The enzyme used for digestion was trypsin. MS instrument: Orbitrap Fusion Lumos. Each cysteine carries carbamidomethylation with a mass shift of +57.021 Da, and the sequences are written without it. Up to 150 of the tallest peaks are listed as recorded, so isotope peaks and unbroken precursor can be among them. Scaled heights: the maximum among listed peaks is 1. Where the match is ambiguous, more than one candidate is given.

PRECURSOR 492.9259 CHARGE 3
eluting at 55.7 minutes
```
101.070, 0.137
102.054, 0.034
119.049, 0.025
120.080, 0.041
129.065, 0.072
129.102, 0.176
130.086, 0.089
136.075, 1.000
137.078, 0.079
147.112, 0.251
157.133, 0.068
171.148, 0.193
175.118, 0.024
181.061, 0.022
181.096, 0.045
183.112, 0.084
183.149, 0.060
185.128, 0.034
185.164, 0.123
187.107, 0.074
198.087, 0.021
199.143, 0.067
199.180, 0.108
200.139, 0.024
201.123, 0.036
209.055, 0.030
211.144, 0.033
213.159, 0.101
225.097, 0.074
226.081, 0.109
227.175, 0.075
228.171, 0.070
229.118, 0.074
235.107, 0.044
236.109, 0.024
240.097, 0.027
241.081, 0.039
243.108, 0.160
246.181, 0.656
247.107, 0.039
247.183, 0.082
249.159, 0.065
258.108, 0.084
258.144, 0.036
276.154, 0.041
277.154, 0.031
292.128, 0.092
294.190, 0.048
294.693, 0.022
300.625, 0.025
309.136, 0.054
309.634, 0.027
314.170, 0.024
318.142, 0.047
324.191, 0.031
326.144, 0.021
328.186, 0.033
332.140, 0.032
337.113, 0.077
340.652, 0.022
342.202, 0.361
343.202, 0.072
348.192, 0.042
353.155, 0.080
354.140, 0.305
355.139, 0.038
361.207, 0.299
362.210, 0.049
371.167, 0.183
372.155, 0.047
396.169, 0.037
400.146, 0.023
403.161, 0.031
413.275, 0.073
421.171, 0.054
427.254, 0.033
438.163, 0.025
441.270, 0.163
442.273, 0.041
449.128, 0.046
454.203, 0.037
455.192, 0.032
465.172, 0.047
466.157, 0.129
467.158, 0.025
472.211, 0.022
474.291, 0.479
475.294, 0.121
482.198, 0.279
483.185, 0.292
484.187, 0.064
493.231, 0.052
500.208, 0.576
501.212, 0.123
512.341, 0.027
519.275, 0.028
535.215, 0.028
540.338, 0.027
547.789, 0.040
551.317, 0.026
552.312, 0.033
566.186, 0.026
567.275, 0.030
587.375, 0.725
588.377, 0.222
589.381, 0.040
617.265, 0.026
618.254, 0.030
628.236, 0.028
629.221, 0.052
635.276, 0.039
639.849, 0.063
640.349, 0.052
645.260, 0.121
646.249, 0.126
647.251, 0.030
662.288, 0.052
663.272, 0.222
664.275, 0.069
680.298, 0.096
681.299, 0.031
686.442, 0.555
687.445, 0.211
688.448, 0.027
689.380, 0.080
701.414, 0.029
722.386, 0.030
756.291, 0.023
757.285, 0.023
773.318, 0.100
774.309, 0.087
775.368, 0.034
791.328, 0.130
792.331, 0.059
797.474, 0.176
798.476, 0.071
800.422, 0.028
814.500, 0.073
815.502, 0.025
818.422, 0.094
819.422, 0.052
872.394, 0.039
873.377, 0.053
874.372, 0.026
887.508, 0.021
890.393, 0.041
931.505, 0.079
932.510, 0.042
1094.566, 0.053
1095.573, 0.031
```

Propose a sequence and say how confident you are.
QNQEYQVLLDVK
Estimated confidence: 0.99

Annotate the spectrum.
101.070 → a1
102.054 → E immonium
129.102 → y1-H2O
130.086 → y1-NH3
136.075 → Y immonium
137.078 → Y immonium+i
147.112 → y1
185.164 → internal-VL-CO
199.180 → internal-LL-CO
201.123 → internal-LD-CO
213.159 → internal-VL
225.097 → b2-H2O
226.081 → b2-NH3
227.175 → internal-LL
228.171 → y2-H2O
229.118 → internal-LD
240.097 → internal-QE-H2O
243.108 → b2
246.181 → y2
247.183 → y2+i
258.108 → internal-QE
292.128 → internal-YQ
294.190 → y5^2
294.693 → y5^2+i
328.186 → internal-LDV
342.202 → internal-LLD
343.202 → internal-LLD+i
353.155 → b3-H2O
354.140 → b3-NH3
361.207 → y3
362.210 → y3+i
371.167 → b3
403.161 → internal-QEY-H2O
421.171 → internal-QEY
441.270 → internal-VLLD
442.273 → internal-VLLD+i
472.211 → a4
474.291 → y4
475.294 → y4+i
482.198 → b4-H2O
483.185 → b4-NH3
484.187 → b4-NH3+i
500.208 → b4
501.212 → b4+i
535.215 → internal-NQEY
587.375 → y5
588.377 → y5+i
589.381 → y5+2i
635.276 → a5
645.260 → b5-H2O
646.249 → b5-NH3
647.251 → b5-NH3+i
663.272 → b5
664.275 → b5+i
686.442 → y6
687.445 → y6+i
688.448 → y6+2i
773.318 → b6-H2O
774.309 → b6-NH3
791.328 → b6
792.331 → b6+i
797.474 → y7-NH3
798.476 → y7-NH3+i
814.500 → y7
815.502 → y7+i
872.394 → b7-H2O
873.377 → b7-NH3
890.393 → b7